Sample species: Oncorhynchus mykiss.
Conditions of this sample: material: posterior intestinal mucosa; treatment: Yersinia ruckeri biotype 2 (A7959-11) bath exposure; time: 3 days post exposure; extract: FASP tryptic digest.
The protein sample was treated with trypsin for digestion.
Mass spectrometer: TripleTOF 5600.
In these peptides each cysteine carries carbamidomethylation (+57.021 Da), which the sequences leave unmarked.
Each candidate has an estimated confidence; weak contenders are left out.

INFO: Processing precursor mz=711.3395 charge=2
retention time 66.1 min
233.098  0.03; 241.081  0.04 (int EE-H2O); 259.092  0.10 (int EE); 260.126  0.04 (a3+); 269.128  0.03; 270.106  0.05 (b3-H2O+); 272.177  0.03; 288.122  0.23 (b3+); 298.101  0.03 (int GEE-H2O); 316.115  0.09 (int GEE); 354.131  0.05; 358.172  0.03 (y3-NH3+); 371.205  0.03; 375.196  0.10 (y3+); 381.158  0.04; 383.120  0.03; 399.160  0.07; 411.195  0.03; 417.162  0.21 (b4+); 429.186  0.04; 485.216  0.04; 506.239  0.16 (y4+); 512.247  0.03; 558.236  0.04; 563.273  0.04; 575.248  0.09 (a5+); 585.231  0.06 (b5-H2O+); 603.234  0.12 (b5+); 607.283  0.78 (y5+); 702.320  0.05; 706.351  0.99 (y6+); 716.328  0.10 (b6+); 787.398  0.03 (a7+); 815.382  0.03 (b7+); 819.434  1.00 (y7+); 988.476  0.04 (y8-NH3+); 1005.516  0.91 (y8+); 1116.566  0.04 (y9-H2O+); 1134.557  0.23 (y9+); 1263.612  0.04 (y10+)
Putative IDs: {"TGEEWLVTMAER": "confident, 99%"}
Molecular formula: C61H96N16O21S | Explained intensity: 91% | Cleavages seen: 8 of 11 | Precursor neutral mass: 1420.664 Da | Order not shown by the fragments: T1-G2, A10-R12